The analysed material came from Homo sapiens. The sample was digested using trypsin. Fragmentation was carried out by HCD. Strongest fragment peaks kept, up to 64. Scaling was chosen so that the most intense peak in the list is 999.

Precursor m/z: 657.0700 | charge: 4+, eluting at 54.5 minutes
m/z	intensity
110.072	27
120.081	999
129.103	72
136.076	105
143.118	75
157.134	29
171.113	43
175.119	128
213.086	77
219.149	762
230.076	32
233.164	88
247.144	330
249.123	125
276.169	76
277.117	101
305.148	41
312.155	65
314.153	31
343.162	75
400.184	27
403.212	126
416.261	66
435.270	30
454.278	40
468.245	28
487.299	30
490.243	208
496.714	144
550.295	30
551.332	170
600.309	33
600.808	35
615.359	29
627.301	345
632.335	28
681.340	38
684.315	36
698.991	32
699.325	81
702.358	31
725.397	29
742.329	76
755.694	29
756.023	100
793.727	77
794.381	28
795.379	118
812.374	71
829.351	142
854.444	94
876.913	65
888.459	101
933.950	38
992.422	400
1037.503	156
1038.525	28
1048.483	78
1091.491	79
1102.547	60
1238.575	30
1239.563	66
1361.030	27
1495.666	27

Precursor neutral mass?
Neutral mass: 2624.251 Da; formula: (m/z − 1.00728) × 4.

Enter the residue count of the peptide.
23 residues.

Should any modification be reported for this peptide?
Yes, it carries deamidation on N6.

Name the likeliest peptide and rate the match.
VFIGIN(deam)DLEKEGAFVYSDHSPMR
Confidence: 0.98

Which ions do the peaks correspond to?
120.081 imm F; 219.149 a2; 992.422 y8; 627.301 y5; 247.144 b2; 490.243 y4; 496.714 y8^2; 829.351 y7; 175.119 y1; 403.212 y3; 136.076 imm Y; 756.023 y20^3; 699.325 y18^3; 1091.491 y9; 1048.483 y18^2; 793.727 y21^3; 742.329 y6; 143.118 internal IG-CO; 812.374 y14^2; 876.913 y15^2; 171.113 internal IG; 305.148 y5-H2O^2; 933.950 b17-NH3^2; 314.153 y5^2; 1238.575 y10; 1495.666 y13; 110.072 imm H

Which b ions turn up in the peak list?
b2.